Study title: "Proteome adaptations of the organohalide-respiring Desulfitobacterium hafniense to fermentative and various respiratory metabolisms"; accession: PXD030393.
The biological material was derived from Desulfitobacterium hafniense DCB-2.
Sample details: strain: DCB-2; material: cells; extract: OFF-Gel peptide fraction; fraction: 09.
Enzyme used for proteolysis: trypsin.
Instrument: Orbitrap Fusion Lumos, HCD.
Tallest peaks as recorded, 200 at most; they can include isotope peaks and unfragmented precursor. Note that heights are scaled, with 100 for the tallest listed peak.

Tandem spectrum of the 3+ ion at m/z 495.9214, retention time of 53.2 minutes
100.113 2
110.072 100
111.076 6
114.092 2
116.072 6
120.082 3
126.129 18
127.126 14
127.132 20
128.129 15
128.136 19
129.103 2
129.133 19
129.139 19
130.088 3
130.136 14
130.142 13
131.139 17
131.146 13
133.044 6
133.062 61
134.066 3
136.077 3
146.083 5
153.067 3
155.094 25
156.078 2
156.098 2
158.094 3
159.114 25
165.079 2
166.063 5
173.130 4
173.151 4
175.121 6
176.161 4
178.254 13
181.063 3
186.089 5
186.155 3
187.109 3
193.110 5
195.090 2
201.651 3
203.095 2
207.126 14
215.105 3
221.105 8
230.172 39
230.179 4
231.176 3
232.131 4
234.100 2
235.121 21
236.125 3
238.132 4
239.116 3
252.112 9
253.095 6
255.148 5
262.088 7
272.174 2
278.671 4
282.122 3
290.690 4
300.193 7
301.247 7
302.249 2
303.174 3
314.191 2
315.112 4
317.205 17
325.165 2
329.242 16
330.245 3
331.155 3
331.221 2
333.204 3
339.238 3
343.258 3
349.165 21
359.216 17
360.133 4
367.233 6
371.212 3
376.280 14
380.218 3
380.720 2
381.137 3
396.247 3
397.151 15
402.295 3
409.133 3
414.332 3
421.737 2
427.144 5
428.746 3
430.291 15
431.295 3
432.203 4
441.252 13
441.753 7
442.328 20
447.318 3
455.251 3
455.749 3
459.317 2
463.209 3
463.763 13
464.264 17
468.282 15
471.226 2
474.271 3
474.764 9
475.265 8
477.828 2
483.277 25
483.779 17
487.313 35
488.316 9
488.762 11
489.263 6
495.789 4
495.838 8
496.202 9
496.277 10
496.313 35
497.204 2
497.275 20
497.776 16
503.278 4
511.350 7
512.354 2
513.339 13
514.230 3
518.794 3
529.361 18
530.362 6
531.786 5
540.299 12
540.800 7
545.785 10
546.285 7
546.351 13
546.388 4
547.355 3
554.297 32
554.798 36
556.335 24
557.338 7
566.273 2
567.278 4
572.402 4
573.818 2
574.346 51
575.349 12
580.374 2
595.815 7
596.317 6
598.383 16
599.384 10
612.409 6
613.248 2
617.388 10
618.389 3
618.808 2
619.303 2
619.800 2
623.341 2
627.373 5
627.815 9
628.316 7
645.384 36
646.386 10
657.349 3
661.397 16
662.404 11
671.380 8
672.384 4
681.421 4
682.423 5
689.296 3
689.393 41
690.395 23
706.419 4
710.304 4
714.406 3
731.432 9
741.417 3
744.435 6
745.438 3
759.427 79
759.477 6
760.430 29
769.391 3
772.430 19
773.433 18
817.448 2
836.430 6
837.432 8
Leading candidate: (+229.16)-SLGSANPHNM(+15.99)VN - confident
Modified residues: a TMT 6/10/11-plex tag on the N-terminus and oxidation on M10
Monoisotopic mass: 1484.7245 Da
Precursor mass error: +12.0 ppm
Intensity explained: 49%
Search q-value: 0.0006
From protein: Small ribosomal subunit protein uS5 (rpsE, B8G1Y3)
Protein positions: 127-138
Species: Desulfitobacterium hafniense
Order not shown by the fragments: P7-N9
Peak identities: H immonium (110.072), H immonium M+1 (111.076), tag reporter (126.129), tag reporter (127.126), tag reporter (127.132), tag reporter (128.129), tag reporter (128.136), tag reporter (129.133), tag reporter (129.139), tag reporter (130.136), tag reporter (130.142), tag reporter (131.139), tag reporter (131.146), y1 (133.062), y1 M+1 (134.066), y2-NH3 (215.105), cleaved tag (230.172), cleaved tag M+1 (231.176), y2 (232.131), b1 (317.205), internal NPH (349.165), a2 (402.295), b2 (430.291), b2 M+1 (431.295), a3 (459.317), internal NPHN (463.209), b3 (487.313), b3 M+1 (488.316), b8-NH3 2+ (488.762), b8-NH3 2+ M+1 (489.263), internal PHNM(+15.99) (496.202), internal PHNM(+15.99) M+1 (497.204), b9-NH3 2+ (545.785), b9-NH3 2+ M+1 (546.285), a4 (546.351), a4 M+1 (547.355), b9 2+ (554.297), b9 2+ M+1 (554.798), b4-H2O (556.335), b4-H2O M+1 (557.338), y5-CH4SO (566.273), b4 (574.346), b4 M+1 (575.349), y5-NH3 (613.248), a5 (617.388), a5 M+1 (618.389), b10-H2O 2+ (618.808), b10-NH3 2+ (619.303), b10-NH3 2+ M+1 (619.800), b5-H2O (627.373), b10 2+ (627.815), b10 2+ M+1 (628.316), b5 (645.384), b5 M+1 (646.386), y6-NH3 (710.304), a6 (731.432), b6-H2O (741.417), b6 (759.427), b6 M+1 (760.430)